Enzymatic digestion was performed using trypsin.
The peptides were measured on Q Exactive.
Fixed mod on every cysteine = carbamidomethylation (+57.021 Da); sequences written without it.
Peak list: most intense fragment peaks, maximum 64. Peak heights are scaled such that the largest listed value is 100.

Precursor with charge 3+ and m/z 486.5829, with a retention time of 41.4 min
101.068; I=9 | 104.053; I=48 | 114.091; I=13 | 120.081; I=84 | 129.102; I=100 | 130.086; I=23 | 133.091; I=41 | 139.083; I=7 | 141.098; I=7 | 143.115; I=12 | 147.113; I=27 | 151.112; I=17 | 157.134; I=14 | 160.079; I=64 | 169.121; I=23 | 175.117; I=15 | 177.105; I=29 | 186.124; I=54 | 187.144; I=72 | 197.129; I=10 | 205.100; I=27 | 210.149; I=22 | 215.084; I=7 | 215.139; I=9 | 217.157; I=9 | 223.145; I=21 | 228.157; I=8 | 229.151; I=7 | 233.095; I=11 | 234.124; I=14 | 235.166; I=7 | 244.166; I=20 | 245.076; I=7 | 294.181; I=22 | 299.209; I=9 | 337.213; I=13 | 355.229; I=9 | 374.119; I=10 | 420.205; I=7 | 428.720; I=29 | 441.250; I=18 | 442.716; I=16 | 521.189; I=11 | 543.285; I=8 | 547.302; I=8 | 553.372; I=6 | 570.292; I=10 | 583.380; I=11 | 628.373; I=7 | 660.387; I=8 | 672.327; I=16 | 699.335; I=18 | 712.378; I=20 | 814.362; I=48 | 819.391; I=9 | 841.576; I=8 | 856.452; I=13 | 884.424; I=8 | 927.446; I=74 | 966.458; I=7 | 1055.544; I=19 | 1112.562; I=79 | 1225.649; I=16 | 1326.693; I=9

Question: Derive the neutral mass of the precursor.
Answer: M = (m/z − 1.00728) × 3 = 1456.727 Da.

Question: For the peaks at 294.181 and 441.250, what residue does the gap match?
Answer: Taking the difference yields 147.069, in agreement with phenylalanine (F), residue mass 147.068.

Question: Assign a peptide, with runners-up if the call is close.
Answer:
#1 MTIGKIDEEFFK - 99%

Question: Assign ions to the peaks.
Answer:
- 104.05: imm. M
- 120.08: imm. F
- 129.10: y1-H2O
- 130.09: y1-NH3
- 139.08: y2-NH3^2+
- 147.11: y1
- 205.10: a2
- 215.08: b2-H2O
- 233.10: b2
- 294.18: y2
- 299.21: IGK internal
- 374.12: DEE internal
- 441.25: y3
- 521.19: DEEF internal
- 570.29: y4
- 699.34: y5
- 814.36: y6
- 927.45: y7
- 1055.54: y8
- 1112.56: y9
- 1225.65: y10
- 1326.69: y11

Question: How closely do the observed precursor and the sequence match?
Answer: Error -0.2 ppm vs. calculated m/z 486.5830.

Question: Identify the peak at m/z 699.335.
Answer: Peak at m/z 699.335, assigned y5: the last 5 residues (EEFFK), charge 1+.

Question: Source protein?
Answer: Gamma-tubulin complex component (LOC112286005, A0A2K1K833, Physcomitrium patens), residues 868 to 879.